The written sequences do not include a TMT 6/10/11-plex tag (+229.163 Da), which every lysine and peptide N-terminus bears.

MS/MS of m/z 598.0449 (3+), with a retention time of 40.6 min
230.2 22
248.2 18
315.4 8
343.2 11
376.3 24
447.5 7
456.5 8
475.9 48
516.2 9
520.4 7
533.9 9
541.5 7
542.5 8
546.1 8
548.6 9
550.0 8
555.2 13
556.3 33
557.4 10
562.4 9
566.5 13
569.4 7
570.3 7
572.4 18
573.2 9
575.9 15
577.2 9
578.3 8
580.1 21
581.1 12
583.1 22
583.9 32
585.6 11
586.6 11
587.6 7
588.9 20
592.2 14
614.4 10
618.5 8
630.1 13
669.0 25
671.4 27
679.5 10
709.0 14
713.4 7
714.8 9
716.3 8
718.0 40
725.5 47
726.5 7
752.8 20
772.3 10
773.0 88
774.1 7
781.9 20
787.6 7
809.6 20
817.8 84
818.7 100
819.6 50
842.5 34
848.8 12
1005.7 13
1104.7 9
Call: LLTGVEYVVGRK
Conf.: confident
Not ruled out: none
Modified residues: only the fixed ones; Monoisotopic mass: 1791.1024 Da; Error: +5.8 ppm; Source protein: Nibrin (NBN, O60934); Residues: 18-29; Species: Homo sapiens
Assignments: y1+ 376.3, y5+ 787.6, y6++ 475.9, y9++ 618.5, y10++ 669.0, y11++ 725.5, b1+ 343.2, b2+ 456.5, b4+ 614.4, b5+ 713.4, b6+ 842.5, b7+ 1005.7, b8+ 1104.7, b11++ 709.0, y3-NH3+ 572.4, y4-NH3+ 671.4, a1+ 315.4, precursor-H2O+++ 592.2

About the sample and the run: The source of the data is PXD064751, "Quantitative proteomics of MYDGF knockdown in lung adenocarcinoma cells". Source organism: Homo sapiens. The digest was prepared with trypsin. The spectra come from Orbitrap Fusion Lumos, and fragmentation was by CID. Low-resolution MS/MS; allow 0.5 m/z on fragment masses.